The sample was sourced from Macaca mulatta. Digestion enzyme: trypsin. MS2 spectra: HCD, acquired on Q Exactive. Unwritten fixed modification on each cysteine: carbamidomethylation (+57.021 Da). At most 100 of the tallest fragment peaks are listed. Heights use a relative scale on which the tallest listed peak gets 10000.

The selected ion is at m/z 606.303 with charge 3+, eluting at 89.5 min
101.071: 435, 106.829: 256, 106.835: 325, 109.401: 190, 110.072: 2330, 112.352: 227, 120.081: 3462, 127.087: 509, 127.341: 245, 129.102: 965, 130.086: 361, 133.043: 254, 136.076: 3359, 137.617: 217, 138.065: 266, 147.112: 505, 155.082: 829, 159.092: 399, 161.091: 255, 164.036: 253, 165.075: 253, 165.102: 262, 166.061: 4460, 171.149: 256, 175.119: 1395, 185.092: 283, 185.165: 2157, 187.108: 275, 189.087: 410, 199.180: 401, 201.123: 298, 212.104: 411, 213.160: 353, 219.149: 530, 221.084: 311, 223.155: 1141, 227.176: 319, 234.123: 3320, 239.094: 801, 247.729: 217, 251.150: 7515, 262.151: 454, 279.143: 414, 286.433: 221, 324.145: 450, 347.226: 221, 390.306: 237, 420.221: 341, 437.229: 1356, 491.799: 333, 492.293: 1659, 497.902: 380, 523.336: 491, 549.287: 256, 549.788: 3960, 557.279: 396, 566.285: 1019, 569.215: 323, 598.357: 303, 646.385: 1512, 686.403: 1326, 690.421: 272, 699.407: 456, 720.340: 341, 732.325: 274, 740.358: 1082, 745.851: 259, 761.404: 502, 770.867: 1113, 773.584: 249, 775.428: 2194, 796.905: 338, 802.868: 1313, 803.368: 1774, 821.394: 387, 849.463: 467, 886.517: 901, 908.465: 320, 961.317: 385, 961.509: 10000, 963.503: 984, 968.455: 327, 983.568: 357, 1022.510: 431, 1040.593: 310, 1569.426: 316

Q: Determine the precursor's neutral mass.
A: That works out to 1815.887 Da: (m/z − 1.00728) × 3.

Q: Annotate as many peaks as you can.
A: 175.119: y1 +R, 262.151: y2 +S, 420.221: y4 +AS, 557.279: y5 +H, 279.143: y5²⁺, 720.340: y6 +Y, 821.394: y7 +T, 968.455: y8 +F, 523.336: b5, 686.403: b6 +Y, 849.463: b7 +Y, 549.287: b9²⁺ +FT, 803.368: y7-H2O, 120.081: b2-NH3²⁺, 110.072: immonium H, 136.076: immonium Y

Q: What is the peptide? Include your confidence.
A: RVPGLYYFTYHASSR
Certainty: 0.90
Runners-up: nothing close

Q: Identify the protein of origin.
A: Complement C1q B chain (C1QB, G7MHG1), residues 163 to 177.

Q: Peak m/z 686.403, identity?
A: The peak at m/z 686.403 comes from b6, that is, the first 6 residues (RVPGLY), charge 1+.

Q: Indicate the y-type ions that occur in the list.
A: y1, y2, y4, y5, y6, y7 and y8.

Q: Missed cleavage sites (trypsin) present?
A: Count: 1. Location: after R1.